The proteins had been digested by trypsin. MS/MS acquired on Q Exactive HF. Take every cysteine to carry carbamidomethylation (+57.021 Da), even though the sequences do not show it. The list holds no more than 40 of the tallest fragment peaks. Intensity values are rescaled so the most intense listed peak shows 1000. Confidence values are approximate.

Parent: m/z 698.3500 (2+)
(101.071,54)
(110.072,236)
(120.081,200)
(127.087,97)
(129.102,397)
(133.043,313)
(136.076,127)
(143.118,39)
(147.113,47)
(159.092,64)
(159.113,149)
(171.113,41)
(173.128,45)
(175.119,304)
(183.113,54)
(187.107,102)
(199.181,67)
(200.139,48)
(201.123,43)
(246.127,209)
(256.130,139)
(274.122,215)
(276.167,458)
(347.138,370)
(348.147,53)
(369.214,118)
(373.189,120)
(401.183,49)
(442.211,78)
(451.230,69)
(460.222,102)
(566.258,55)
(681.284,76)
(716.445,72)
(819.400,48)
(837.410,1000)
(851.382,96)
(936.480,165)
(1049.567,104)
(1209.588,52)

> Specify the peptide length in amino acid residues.
Residue count: 12.

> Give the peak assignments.
y1 +R = 175.119, y2 +T = 276.167, y7 = 837.410, y8 +V = 936.480, y9 +L = 1049.567, y10 +C = 1209.588, b2 +SV = 187.107, b3 +C = 347.138, b4 +L = 460.222, y7-H2O = 819.400, b4-H2O = 442.211, a2 = 159.113, int CL-CO = 246.127, int CL = 274.122, int VCL = 373.189, imm C(cam) = 133.043, imm Y = 136.076

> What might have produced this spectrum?
1. SVCLVPSYVDTR | 99%

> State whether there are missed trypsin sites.
Count: 0.

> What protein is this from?
Uncharacterized protein (DPMN_023157, A0A9D4RAG9), residues 135 to 146.

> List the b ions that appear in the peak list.
b2, b3 and b4.